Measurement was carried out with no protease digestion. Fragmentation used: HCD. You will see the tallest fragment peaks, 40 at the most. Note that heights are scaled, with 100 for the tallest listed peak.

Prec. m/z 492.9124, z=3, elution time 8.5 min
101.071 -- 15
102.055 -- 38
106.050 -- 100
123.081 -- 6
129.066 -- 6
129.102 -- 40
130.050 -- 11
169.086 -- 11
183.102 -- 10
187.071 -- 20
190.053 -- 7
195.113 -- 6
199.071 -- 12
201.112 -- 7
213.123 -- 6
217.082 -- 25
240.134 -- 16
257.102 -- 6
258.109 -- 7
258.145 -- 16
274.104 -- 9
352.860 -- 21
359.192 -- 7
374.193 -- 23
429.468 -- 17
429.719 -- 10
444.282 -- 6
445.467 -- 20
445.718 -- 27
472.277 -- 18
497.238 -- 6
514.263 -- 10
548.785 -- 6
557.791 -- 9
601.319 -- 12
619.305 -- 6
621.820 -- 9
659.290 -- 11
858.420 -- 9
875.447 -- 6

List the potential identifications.
KETIEQEKQAGES
Estimated confidence: confident
Lower-ranked matches: none found

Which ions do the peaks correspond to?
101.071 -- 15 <imm Q>
102.055 -- 38 <imm E>
106.050 -- 100 <y1>
123.081 -- 6 <unknown>
129.066 -- 6 <AG internal>
129.102 -- 40 <unknown>
130.050 -- 11 <unknown>
169.086 -- 11 <unknown>
183.102 -- 10 <unknown>
187.071 -- 20 <GE internal>
190.053 -- 7 <unknown>
195.113 -- 6 <unknown>
199.071 -- 12 <unknown>
201.112 -- 7 <unknown>
213.123 -- 6 <unknown>
217.082 -- 25 <y2-18>
240.134 -- 16 <b2-18>
257.102 -- 6 <unknown>
258.109 -- 7 <EQ internal>
258.145 -- 16 <b2>
274.104 -- 9 <y3-18>
352.860 -- 21 <unknown>
359.192 -- 7 <b3>
374.193 -- 23 <unknown>
429.468 -- 17 <unknown>
429.719 -- 10 <b7^2>
444.282 -- 6 <a4>
445.467 -- 20 <unknown>
445.718 -- 27 <unknown>
472.277 -- 18 <b4>
497.238 -- 6 <unknown>
514.263 -- 10 <QEKQ internal>
548.785 -- 6 <b9-18^2>
557.791 -- 9 <b9^2>
601.319 -- 12 <b5>
619.305 -- 6 <y6>
621.820 -- 9 <b11^2>
659.290 -- 11 <unknown>
858.420 -- 9 <b7>
875.447 -- 6 <unknown>

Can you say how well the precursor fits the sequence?
By calculation the m/z is 492.9107, which means an error of +3.4 ppm.

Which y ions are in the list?
y1 and y6.

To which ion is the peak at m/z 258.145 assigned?
The annotation at m/z 258.145 is b2, which stands for the first 2 residues (KE), charge 1+.

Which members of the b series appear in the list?
b2, b3, b4, b5, b7, b9 and b11.